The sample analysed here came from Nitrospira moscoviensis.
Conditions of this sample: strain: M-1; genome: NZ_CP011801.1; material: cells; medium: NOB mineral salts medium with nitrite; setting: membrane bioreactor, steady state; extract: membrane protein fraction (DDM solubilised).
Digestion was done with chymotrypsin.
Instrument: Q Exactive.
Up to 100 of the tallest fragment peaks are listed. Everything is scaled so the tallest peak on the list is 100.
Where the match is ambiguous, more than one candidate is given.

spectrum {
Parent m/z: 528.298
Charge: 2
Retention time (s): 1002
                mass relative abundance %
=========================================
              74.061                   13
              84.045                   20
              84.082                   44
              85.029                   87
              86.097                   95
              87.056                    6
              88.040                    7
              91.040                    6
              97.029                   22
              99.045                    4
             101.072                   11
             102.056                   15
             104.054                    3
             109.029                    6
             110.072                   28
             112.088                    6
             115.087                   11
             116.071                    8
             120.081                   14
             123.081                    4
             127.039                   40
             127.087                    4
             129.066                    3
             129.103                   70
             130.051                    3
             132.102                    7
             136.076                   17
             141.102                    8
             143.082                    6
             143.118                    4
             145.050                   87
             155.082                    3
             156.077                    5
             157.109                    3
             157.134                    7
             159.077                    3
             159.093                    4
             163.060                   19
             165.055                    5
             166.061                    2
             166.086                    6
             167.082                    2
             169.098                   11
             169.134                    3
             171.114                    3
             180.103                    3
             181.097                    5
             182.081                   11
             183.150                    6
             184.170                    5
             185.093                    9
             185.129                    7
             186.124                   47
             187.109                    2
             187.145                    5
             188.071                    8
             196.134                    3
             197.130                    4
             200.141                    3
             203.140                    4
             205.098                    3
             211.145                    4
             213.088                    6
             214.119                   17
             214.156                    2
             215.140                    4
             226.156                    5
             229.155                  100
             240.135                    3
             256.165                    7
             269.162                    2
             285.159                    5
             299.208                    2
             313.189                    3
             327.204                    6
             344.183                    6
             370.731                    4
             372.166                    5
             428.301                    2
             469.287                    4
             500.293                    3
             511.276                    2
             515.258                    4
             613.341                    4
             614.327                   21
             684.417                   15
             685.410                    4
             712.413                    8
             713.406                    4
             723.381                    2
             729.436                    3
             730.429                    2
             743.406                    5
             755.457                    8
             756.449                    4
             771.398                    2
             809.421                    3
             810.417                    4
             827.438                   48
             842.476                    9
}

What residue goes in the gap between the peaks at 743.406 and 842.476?
Difference 99.070, in line with valine (V) (residue mass 99.068).

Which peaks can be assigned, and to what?
y1 +L (132.102) | y2 +P (229.155) | y3 +D (344.183) | y7 (743.406) | y8 +V (842.476) | b2 +NV (214.119) | b3 +V (313.189) | b4 +R (469.287) | b6 +SG (613.341) | b7 +V (712.413) | b8 +D (827.438) | y2-H2O (211.145) | b8-H2O (809.421) | b8-NH3 (810.417) | a1 (87.056) | a2 (186.124) | a7 (684.417) | imm L/I (86.097) | imm D (88.040) | imm R-NH3 (112.088)

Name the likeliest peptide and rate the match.
NVVRSGVDPL 99%

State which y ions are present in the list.
y1, y2, y3, y7 and y8.

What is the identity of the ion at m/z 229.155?
The ion y2 gives the peak at m/z 229.155; it corresponds to the last 2 residues (PL), charge 1+.